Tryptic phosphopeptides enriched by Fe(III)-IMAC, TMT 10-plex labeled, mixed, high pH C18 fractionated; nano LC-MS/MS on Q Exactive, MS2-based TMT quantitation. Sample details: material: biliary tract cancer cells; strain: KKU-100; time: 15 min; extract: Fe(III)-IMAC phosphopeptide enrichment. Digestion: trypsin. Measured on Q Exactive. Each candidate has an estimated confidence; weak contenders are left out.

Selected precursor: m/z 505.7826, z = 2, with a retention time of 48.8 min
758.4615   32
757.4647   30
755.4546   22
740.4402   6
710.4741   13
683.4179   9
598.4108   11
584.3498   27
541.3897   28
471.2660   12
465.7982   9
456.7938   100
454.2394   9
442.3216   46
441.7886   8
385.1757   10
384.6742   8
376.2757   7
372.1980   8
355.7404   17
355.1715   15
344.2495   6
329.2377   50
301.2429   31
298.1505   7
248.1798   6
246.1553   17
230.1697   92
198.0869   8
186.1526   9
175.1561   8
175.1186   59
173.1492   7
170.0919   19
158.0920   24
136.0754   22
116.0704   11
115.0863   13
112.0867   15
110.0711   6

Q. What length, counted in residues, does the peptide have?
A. The peptide has 7 residues.

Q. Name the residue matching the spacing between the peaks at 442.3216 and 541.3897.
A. A difference of 99.0681 is observed; it matches valine (V), residue mass 99.0684.

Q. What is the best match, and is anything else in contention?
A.
#1 (+229.16)-VIVGS(+79.97)AR (near certain)

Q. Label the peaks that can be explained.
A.
112.09  imm(R-NH3)
158.09  y1-NH3+
175.12  y1+
230.17  whole tag
246.16  y2+
301.24  a1+
329.24  b1+
372.20  y4-H3PO4+
442.32  b2+
456.79  p-H3PO4++
471.27  y5-H3PO4+
541.39  b3+
584.35  y6-H3PO4+
598.41  b4+

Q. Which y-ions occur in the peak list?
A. y1 and y2.

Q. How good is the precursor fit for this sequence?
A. The m/z should be 505.7835 in theory, so the error is -1.8 ppm.

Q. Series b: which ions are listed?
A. b1, b2, b3 and b4.

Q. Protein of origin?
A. Ras-related protein Rab-34, isoform NARR (RAB34, P0DI83), residues 36 to 42.